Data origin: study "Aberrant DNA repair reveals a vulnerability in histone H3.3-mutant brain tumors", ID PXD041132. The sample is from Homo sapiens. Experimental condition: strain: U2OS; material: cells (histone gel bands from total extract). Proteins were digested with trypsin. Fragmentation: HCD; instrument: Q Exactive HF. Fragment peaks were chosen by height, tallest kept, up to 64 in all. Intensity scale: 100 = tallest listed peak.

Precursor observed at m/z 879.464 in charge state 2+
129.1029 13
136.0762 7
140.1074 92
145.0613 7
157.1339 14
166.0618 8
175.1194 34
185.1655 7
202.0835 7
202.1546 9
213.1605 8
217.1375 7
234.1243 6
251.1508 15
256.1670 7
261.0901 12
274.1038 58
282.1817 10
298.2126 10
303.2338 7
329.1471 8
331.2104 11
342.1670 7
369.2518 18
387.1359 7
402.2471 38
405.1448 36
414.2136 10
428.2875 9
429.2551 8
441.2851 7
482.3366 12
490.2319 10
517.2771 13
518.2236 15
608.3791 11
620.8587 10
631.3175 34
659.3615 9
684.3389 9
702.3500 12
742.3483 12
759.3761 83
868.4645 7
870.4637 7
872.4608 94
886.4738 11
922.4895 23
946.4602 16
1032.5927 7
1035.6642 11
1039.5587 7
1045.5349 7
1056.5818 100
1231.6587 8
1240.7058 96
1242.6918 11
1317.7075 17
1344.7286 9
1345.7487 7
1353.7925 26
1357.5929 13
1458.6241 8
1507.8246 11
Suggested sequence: SGEMIK[Propionyl]K[Propionyl]IQNDAGVR
Confidence: 90%
Mods: propionylation on K6 and propionylation on K7
Elemental formula: C74H128N22O25S
Bonds covered: 12 of 14
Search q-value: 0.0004
Protein: Far upstream element-binding protein 2 (KHSRP, Q92945)
Peaks accounted for: 145.06 is b2, 175.12 is y1, 261.09 is internal EM, 274.10 is b3, 298.21 is internal IK[Propionyl], 331.21 is y3, 369.25 is internal K[Propionyl]K[Propionyl], 387.14 is b4-H2O, 402.25 is y4, 405.14 is b4, 429.26 is internal MIK[Propionyl], 482.34 is internal IK[Propionyl]K[Propionyl], 517.28 is y5, 620.86 is y10^2+, 631.32 is y6, 684.34 is b6-H2O, 702.35 is b6, 742.35 is y7-NH3, 759.38 is y7, 868.46 is b7-H2O, 870.46 is p-H2O^2+, 872.46 is y8, 886.47 is b7, 1039.56 is y9-NH3, 1056.58 is y9, 1240.71 is y10, 1353.79 is y11